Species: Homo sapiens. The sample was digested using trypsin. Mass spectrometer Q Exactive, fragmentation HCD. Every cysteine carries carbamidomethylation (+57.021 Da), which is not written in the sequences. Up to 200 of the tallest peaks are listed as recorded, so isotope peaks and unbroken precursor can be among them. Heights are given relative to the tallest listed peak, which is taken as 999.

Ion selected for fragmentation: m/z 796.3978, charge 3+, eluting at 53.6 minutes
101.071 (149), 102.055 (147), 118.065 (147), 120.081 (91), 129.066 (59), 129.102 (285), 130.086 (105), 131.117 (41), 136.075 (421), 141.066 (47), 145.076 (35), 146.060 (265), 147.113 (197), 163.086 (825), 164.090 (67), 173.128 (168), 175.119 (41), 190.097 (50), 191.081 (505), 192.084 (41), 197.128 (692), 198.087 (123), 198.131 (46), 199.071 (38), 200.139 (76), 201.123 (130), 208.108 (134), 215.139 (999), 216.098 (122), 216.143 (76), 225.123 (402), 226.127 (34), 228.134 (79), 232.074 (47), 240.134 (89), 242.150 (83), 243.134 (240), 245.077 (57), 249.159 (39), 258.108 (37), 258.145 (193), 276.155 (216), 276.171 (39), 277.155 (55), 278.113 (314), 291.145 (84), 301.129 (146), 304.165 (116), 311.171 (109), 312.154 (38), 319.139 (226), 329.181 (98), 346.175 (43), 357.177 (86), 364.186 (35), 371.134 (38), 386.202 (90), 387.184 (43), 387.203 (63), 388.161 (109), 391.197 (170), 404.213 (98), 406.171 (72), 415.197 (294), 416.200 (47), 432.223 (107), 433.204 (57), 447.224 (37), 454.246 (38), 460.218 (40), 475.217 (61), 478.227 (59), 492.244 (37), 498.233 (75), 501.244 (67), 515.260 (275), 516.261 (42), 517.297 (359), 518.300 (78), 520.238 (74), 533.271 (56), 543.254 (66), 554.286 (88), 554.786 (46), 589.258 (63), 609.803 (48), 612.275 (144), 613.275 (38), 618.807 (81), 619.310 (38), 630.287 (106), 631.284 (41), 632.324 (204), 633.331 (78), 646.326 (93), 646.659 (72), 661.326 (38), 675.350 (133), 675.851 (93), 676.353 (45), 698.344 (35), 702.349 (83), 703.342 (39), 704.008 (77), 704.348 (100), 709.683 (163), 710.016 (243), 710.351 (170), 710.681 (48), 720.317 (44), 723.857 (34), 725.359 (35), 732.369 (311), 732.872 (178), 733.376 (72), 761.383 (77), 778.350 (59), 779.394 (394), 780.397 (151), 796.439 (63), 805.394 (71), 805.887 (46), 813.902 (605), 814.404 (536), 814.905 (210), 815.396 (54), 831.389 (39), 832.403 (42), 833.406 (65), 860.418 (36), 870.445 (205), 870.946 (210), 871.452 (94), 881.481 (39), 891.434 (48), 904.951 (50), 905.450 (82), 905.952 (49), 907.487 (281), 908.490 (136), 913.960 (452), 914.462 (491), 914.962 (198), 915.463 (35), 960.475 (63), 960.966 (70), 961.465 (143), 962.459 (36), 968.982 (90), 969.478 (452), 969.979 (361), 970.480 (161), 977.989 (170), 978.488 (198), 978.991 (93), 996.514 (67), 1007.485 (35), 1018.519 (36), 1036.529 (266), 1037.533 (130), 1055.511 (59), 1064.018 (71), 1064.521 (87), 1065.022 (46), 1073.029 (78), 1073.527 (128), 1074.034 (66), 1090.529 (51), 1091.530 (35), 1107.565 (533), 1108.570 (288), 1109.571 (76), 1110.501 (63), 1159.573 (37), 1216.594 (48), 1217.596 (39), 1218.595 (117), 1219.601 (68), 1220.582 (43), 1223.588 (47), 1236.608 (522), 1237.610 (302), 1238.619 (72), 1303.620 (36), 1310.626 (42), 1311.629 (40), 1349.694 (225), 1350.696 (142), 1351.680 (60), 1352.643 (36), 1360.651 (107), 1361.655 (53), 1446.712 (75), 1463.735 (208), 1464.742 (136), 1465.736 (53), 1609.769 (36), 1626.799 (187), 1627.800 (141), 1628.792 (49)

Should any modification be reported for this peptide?
Yes, namely oxidation to kynurenine on W3.

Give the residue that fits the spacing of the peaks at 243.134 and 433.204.
Measured gap 190.070 versus residue mass 190.074: a match to tryptophan (W) with oxidation to kynurenine.

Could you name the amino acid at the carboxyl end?
Residue: lysine (K).

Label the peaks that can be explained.
  147.113 y1
  276.155 y2
  404.213 y3
  517.297 y4
  632.324 y5
  779.394 y6
  907.487 y7
  454.246 y7 2+
  1036.529 y8
  1107.565 y9
  554.286 y9 2+
  1236.608 y10
  618.807 y10 2+
  1349.694 y11
  675.350 y11 2+
  1463.735 y12
  732.369 y12 2+
  1626.799 y13
  813.902 y13 2+
  870.445 y14 2+
  913.960 y15 2+
  977.989 y16 2+
  1073.029 y17 2+
  243.134 b2
  433.204 b3
  761.383 b6
  129.102 y1-H2O
  130.086 y1-NH3
  258.145 y2-H2O
  386.202 y3-H2O
  387.184 y3-NH3
  1018.519 y8-H2O
  1218.595 y10-H2O
  609.803 y10-H2O 2+
  1446.712 y12-NH3
  723.857 y12-NH3 2+
  1609.769 y13-NH3
  805.394 y13-NH3 2+
  904.951 y15-H2O 2+
  905.450 y15-NH3 2+
  968.982 y16-H2O 2+
  969.478 y16-NH3 2+
  1064.018 y17-H2O 2+
  225.123 b2-H2O
  415.197 b3-H2O
  543.254 b4-H2O
  630.287 b5-H2O
  102.055 a1
  215.139 a2
  173.128 int. SI-CO
  198.087 int. QS-H2O
  200.139 int. NL-CO
  201.123 int. SI
  216.098 int. QS
  228.134 int. NL
  242.150 int. LQ
  249.159 int. IY-CO
  258.108 int. QE
  276.171 int. KF
  277.155 int. IY
  278.113 int. YN
  291.145 int. W(kyn)Q-CO
  304.165 int. LW(kyn)
  311.171 int. QSI-H2O
  319.139 int. W(kyn)Q
  329.181 int. QSI
  346.175 int. SIY-H2O
  357.177 int. NLE
  364.186 int. SIY
  388.161 int. W(kyn)QS-H2O
  391.197 int. IYN
  406.171 int. W(kyn)QS
  432.223 int. LW(kyn)Q
  478.227 int. SIYN
  492.244 int. QSIY
  520.238 int. YNLE
  101.071 immonium Q
  120.081 immonium F
  136.075 immonium Y
  216.143 a2 isotope
  226.127 b2-H2O isotope
  416.200 b3-H2O isotope
  518.300 y4 isotope
  554.786 y9 2+ isotope
  619.310 y10 2+ isotope
  633.331 y5 isotope
  675.851 y11 2+ isotope
  676.353 y11 2+ 2nd isotope
  732.872 y12 2+ isotope
  733.376 y12 2+ 2nd isotope
  780.397 y6 isotope
  814.404 y13 2+ isotope
  814.905 y13 2+ 2nd isotope
  870.946 y14 2+ isotope
  871.452 y14 2+ 2nd isotope
  905.952 y15-NH3 2+ isotope
  908.490 y7 isotope
  914.462 y15 2+ isotope
  914.962 y15 2+ 2nd isotope
  915.463 y15 2+ 3rd isotope
  969.979 y16-NH3 2+ isotope
  970.480 y16-NH3 2+ 2nd isotope
  978.488 y16 2+ isotope
  978.991 y16 2+ 2nd isotope
  1037.533 y8 isotope
  1064.521 y17-H2O 2+ isotope
  1065.022 y17-H2O 2+ 2nd isotope
  1073.527 y17 2+ isotope
  1074.034 y17 2+ 2nd isotope
  1108.570 y9 isotope
  1109.571 y9 2nd isotope
  1219.601 y10-H2O isotope
  1237.610 y10 isotope
  1238.619 y10 2nd isotope
  1350.696 y11 isotope
  1464.742 y12 isotope
  1465.736 y12 2nd isotope
  1627.800 y13 isotope
  1628.792 y13 2nd isotope

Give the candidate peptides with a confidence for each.
- ELW(kyn)QSIYNLEAEKFDLQEK | fairly confident

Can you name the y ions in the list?
y1, y2, y3, y4, y5, y6, y7, y8, y9, y10, y11, y12, y13, y14, y15, y16 and y17.

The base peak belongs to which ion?
That peak, m/z 215.139, is a2: the first 2 residues (EL), charge 1+, minus CO.

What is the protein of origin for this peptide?
Troponin T, cardiac muscle (TNNT2, P45379), residues 245 to 263.